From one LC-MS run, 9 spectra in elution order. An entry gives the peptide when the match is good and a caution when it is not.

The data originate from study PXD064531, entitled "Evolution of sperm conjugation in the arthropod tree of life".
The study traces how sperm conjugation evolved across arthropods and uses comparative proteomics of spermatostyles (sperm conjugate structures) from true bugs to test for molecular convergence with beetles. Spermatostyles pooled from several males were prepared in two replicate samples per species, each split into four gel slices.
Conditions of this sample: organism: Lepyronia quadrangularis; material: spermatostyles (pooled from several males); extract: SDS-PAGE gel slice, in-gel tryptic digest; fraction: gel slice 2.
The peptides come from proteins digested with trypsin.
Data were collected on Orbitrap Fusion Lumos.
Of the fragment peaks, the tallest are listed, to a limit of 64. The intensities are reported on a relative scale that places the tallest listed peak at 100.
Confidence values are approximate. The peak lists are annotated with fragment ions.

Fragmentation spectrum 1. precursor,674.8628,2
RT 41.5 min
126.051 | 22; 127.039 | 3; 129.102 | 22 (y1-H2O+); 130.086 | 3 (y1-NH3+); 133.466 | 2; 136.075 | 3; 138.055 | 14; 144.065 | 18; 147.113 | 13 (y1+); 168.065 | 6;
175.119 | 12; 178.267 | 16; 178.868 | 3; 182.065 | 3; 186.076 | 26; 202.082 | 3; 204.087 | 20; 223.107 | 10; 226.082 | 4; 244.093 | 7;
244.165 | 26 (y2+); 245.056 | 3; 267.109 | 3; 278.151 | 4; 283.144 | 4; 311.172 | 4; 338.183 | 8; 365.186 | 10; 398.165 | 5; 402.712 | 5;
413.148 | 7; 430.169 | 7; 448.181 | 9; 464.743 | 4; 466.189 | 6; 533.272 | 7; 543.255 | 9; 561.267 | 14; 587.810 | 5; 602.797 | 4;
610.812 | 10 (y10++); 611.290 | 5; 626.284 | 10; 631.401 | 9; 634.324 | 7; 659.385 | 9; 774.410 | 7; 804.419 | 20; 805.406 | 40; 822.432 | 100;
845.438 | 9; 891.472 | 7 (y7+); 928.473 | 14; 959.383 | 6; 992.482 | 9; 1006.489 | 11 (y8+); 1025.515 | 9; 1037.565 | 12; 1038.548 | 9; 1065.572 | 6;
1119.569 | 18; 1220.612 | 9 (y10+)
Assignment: KLTDRPKDEPK with a sodium ion in place of a proton (+21.982 Da); the site is not settled (0.40)
Neutral mass: 1347.711 Da

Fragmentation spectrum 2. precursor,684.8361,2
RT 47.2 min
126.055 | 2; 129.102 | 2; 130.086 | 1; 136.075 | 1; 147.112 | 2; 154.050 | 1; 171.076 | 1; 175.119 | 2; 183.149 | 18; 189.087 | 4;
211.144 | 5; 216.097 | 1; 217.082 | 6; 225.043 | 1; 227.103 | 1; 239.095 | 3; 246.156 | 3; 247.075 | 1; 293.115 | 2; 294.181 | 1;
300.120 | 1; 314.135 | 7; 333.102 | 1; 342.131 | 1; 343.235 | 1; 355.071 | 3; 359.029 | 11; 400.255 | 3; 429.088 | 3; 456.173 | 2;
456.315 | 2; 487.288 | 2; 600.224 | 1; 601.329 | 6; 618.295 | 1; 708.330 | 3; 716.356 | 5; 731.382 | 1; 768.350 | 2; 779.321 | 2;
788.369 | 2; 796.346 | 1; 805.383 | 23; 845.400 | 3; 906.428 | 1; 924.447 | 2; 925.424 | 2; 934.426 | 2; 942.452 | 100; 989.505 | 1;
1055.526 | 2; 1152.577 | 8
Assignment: unassigned
Neutral mass: 1367.658 Da

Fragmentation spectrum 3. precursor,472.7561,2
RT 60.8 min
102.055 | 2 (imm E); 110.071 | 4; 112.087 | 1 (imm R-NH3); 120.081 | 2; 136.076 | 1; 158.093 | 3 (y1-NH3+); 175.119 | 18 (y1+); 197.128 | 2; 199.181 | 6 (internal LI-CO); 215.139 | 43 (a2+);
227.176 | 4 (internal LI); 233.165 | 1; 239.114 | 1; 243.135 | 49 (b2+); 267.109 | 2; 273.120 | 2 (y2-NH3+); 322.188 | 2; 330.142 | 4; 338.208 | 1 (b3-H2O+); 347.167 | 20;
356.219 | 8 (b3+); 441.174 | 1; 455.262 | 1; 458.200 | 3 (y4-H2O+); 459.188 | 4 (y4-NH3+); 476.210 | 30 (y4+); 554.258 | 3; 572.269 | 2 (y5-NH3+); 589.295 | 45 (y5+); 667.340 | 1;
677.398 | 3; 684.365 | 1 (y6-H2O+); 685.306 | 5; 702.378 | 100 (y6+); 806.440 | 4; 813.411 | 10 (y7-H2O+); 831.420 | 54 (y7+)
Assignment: LELIDADR (0.99)
Bond coverage: 5 of 7 | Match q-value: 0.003 | Protein match: U3 small nucleolar RNA-associated protein 6 homolog (g.23765, A0A1B6GID5) | Neutral mass: 943.498 Da

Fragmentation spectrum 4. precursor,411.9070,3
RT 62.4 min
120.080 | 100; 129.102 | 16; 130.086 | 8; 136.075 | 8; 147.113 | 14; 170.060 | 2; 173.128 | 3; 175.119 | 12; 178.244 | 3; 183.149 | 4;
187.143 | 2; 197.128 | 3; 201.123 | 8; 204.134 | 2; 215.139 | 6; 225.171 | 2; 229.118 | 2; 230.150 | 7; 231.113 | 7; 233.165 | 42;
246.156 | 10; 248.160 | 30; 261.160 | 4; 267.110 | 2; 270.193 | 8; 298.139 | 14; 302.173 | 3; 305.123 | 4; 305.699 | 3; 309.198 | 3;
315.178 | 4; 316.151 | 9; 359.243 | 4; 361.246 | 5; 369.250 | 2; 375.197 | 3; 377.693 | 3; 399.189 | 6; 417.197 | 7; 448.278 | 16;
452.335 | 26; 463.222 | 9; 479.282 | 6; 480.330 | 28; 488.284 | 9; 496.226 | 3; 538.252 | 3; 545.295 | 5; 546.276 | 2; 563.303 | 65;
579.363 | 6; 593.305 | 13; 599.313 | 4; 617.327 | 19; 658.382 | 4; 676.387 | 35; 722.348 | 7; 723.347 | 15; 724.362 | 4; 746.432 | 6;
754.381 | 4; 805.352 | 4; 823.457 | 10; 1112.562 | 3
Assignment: not identified
Neutral mass: 1232.699 Da

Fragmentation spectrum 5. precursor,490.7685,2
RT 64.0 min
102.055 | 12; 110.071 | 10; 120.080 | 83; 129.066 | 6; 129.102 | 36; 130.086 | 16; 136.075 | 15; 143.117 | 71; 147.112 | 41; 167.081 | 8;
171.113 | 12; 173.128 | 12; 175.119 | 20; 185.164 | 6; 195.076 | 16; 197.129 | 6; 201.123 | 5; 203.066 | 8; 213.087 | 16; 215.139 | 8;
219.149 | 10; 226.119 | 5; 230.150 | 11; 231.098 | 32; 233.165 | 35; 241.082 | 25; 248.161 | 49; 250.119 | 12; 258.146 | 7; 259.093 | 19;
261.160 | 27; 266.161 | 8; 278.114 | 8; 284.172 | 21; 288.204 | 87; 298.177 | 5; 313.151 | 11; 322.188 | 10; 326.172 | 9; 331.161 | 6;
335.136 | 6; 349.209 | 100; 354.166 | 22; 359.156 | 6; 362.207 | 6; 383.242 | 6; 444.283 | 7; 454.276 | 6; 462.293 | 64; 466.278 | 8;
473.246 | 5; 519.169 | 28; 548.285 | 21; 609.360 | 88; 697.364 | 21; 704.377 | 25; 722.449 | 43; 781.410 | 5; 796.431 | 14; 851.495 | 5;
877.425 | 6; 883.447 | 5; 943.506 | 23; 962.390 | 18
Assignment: not identified
Neutral mass: 979.522 Da

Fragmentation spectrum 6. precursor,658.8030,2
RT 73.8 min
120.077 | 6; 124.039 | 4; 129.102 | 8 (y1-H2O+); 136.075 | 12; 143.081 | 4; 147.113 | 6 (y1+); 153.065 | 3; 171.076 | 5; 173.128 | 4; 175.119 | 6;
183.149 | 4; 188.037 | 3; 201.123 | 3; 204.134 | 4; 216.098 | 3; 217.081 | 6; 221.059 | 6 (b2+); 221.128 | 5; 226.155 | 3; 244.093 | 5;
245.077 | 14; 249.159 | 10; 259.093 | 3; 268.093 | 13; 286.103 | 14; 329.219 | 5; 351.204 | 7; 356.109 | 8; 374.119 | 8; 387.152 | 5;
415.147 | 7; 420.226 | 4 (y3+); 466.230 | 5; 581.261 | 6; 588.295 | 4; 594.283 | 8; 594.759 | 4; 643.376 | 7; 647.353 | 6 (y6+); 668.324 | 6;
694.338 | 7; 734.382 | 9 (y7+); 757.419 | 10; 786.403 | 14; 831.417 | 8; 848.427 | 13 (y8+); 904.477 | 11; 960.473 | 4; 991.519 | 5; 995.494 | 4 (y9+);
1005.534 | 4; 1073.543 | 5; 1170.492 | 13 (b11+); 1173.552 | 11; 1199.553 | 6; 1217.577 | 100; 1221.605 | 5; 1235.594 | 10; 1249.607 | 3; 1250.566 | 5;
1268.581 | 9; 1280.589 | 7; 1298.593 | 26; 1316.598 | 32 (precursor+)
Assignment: GM(diox)TFNSGGLC(cam)IK (0.40)
Neutral mass: 1315.591 Da

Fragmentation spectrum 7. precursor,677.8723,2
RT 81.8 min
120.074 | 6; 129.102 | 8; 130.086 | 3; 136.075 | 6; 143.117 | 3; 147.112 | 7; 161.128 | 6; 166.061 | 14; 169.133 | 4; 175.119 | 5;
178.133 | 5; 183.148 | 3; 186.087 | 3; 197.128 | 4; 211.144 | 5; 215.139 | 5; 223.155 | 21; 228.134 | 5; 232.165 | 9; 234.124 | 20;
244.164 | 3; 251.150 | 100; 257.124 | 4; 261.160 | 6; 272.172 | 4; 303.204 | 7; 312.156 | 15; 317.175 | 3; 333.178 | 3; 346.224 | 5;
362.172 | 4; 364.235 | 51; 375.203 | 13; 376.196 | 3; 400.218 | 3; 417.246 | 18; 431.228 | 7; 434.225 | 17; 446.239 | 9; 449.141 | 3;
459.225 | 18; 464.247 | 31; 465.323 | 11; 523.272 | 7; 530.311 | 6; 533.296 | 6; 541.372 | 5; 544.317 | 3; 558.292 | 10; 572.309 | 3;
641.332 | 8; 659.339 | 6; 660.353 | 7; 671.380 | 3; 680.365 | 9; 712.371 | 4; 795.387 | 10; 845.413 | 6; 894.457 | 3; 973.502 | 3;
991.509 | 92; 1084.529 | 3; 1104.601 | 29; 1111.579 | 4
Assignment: unknown
Neutral mass: 1353.730 Da

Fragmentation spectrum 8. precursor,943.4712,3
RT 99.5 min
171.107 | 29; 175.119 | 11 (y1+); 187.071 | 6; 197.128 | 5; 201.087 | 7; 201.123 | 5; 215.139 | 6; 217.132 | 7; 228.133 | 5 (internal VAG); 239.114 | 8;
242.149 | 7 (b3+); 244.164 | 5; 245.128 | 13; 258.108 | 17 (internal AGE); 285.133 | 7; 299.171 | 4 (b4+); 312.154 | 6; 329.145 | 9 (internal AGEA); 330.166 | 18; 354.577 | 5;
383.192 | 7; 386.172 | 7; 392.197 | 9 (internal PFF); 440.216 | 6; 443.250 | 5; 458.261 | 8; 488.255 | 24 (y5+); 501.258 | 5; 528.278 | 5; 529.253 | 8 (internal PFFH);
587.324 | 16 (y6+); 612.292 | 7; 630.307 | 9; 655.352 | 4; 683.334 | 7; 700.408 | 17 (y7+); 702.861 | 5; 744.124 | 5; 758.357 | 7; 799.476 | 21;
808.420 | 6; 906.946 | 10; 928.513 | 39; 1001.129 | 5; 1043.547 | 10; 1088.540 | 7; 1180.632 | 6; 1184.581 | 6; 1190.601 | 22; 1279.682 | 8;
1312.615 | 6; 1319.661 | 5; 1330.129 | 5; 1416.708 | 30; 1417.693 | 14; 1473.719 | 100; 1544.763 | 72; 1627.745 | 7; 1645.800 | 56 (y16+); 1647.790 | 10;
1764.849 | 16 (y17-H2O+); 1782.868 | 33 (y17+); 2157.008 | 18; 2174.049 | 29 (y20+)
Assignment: AVAGEAGVPFFHAAGP(ox)EFDEILVGQGAR (0.20); else AVAGEAGVPFFH(ox)AAGPEFDEILVGQGAR (0.15)
The peaks do not settle the modification site.
Neutral mass: 2827.392 Da

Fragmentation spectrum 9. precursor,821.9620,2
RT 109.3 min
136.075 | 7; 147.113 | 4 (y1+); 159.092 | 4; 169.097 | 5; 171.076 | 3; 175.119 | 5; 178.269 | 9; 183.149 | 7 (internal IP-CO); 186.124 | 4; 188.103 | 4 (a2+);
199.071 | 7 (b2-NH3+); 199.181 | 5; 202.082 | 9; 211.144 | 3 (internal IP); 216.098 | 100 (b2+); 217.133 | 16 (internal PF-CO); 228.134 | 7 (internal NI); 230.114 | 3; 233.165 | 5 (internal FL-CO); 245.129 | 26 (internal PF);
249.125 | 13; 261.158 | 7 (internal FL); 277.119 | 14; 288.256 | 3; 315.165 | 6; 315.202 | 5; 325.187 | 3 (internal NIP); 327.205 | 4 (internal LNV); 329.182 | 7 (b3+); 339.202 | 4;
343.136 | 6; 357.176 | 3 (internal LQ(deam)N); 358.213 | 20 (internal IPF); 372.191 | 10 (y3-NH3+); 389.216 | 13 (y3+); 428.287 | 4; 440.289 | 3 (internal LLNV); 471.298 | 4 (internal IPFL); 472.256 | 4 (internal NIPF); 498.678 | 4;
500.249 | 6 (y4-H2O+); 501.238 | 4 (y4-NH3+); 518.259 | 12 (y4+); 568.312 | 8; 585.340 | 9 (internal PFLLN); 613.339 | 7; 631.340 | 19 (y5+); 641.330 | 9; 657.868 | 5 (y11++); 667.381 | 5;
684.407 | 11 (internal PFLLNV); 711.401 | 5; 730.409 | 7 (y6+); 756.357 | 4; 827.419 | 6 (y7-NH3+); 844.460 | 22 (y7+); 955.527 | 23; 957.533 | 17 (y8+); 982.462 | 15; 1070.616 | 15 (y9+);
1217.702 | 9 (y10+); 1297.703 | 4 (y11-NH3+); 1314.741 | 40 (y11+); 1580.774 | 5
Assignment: TNIPFLLNVLQ(deam)NQK (0.95)
Bond coverage: 11 of 13 | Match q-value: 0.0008 | Neutral mass: 1641.909 Da